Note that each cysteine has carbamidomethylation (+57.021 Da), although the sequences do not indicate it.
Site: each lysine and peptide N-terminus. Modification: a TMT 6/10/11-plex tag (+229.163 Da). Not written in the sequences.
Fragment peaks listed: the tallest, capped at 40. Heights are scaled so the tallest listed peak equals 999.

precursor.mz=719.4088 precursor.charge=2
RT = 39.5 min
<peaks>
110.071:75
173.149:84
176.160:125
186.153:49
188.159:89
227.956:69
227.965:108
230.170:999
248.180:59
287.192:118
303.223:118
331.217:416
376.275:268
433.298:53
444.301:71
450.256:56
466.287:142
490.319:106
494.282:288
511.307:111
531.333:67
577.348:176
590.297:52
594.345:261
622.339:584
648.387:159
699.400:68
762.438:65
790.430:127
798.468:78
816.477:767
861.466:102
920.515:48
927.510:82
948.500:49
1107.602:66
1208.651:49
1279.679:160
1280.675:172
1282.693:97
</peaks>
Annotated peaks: y1 +K (376.275), y2 +N (490.319), y3 +S (577.348), y4 +A (648.387), y6 +PA (816.477), y8 +YQ (1107.602), b1 +T (331.217), b2 +Y (494.282), b3 +Q (622.339), b5 +PA (790.430), b6 +A (861.466), b7 +S (948.500), y6-H2O (798.468), y7-NH3 (927.510), a1 (303.223), a2 (466.287), a3 (594.345), a5 (762.438), intact tag (230.170)
ID: TYQPAASNK (99%)
Modifications: only the fixed ones
Monoisotopic mass: 1436.8029 Da
Explained intensity: 73%
Cleavages seen: 7 of 8
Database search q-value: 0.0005
Organism: Drosophila melanogaster

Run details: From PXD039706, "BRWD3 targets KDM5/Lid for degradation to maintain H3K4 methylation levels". This one is from Drosophila melanogaster. Recorded for this sample: material: embryos; time: 18-24 h after egg laying; extract: anti-HA immunoprecipitation; mixed conditions: BRWD3-HA IP and Oregon-R control IP, 3 replicates each. The enzyme used for digestion was trypsin. The mass spectrometer used was Orbitrap Fusion, with HCD as the fragmentation method.